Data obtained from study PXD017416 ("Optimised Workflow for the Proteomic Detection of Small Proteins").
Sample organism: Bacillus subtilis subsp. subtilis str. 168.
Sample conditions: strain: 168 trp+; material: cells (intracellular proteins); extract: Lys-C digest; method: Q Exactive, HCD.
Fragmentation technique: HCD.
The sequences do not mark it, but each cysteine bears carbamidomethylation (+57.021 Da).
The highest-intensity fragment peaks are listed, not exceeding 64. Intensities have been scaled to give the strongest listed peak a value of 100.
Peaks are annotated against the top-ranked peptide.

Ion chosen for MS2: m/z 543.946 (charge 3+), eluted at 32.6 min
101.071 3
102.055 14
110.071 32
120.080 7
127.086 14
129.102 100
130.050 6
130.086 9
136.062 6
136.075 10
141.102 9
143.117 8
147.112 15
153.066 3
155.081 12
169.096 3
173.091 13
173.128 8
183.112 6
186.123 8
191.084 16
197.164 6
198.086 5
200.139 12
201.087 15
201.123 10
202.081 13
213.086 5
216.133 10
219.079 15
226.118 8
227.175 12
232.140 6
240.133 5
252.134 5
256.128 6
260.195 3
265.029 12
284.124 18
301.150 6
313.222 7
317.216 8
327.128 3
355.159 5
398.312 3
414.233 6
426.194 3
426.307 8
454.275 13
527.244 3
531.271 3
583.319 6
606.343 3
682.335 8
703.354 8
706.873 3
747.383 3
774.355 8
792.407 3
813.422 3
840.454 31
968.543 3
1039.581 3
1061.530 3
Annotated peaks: y1 +K (147.112) | y2 +L (260.195) | y3 +G (317.216) | y4 +H (454.275) | y5 +E (583.319) | y8 +GSI (840.454) | y9 +K (968.543) | y10 +A (1039.581) | y12(2+) +TA (606.343) | b2 +M(+15.99)A (219.079) | y1-18 (129.102) | y1-17 (130.086) | b2-64 (155.081) | b3-64 (226.118) | b4-64 (355.159) | b6-64 (527.244) | a2 (191.084) | Imm-E (102.055) | Imm-H (110.071)
Top candidate: M(+15.99)AAETAAKGSIEHGLK (confidence 0.99)
Theoretical neutral mass: 1628.8192 Da
Cleavages seen: 10 of 15
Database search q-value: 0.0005
Protein's organism: Bacillus subtilis
Precursor neutral mass: 1628.816 Da
Order not fixed by the main ion series: M1-A2, A3-E4, T5-A6, G9-I11